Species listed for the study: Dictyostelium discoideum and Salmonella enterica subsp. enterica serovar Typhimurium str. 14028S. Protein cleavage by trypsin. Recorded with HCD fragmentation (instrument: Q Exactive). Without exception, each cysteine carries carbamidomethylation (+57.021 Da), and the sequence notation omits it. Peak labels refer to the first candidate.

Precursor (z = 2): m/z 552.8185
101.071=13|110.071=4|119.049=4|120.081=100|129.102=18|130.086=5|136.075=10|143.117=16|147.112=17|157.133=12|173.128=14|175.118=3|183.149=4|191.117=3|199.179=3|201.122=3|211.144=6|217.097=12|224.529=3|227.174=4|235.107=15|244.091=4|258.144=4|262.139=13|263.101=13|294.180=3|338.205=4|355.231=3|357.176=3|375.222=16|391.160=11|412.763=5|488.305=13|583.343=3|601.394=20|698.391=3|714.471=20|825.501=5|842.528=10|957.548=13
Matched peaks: 147.112 -> y1; 262.139 -> y2; 375.222 -> y3; 488.305 -> y4; 601.394 -> y5; 714.471 -> y6; 842.528 -> y7; 957.548 -> y8; 263.101 -> b2; 391.160 -> b3; 129.102 -> y1-18; 130.086 -> y1-17; 412.763 -> y7-18^2+; 235.107 -> a2; 199.179 -> int. LL-28; 227.174 -> int. LL; 244.091 -> int. DQ; 355.231 -> int. QLL; 357.176 -> int. DQL; 101.071 -> immonium Q; 120.081 -> immonium F
Suggested sequence: FDQLLLLDK, probability 99%
Calculated mass: 1103.6227 Da
Cleavages seen: 8 of 8
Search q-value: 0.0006
Protein match: ABC transporter G family member 3 (abcG3, Q8T690)
Species: Dictyostelium discoideum
Observed mass: 1103.622 Da
Residues whose order the peaks leave open: none